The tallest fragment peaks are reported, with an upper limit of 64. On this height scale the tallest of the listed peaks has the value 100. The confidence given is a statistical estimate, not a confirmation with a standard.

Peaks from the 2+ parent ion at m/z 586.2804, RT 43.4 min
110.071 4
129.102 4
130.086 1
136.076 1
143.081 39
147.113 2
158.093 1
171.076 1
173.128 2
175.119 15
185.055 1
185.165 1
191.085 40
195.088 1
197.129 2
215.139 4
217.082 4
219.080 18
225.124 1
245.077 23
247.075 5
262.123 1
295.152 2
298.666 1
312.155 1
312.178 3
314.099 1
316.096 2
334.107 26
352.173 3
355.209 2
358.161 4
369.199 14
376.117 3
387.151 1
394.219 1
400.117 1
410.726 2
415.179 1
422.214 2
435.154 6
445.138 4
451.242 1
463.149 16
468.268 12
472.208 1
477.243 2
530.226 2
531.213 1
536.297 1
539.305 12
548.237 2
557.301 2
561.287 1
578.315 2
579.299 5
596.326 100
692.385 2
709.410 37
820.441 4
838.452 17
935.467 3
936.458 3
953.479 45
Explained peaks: y1 at 175.119 | y2 at 312.178 | y3 at 369.199 | y4 at 468.268 | y5 at 539.305 | y6 at 596.326 | y6++ at 298.666 | y7 at 709.410 | y7++ at 355.209 | y8 at 838.452 | y9 at 953.479 | y9++ at 477.243 | b2 at 219.080 | b3 at 334.107 | b4 at 463.149 | y1-NH3 at 158.093 | y2-NH3 at 295.152 | y3-NH3 at 352.173 | y4-NH3 at 451.242 | y6-NH3 at 579.299 | y7-NH3 at 692.385 | y8-H2O at 820.441 | y8-H2O++ at 410.726 | y9-H2O at 935.467 | y9-NH3 at 936.458 | b3-H2O at 316.096 | b4-H2O at 445.138 | a2 at 191.085 | a4 at 435.154 | internal GH at 195.088 | internal DE-CO at 217.082 | internal DE at 245.077 | internal MD at 247.075 | internal DEI at 358.161 | internal MDE at 376.117 | internal DEIG at 415.179 | immonium H at 110.071
Suggested sequence: SMDEIGAVGHR
Match confidence: almost certain
Modified residues: none; Chemical formula: C47H78N16O17S; Calculated mass: 1170.5452 Da; Stretches of unproven order: S1-M2

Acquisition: Proteolysis: trypsin. Spectra from Orbitrap Exploris 480, fragmentation method HCD.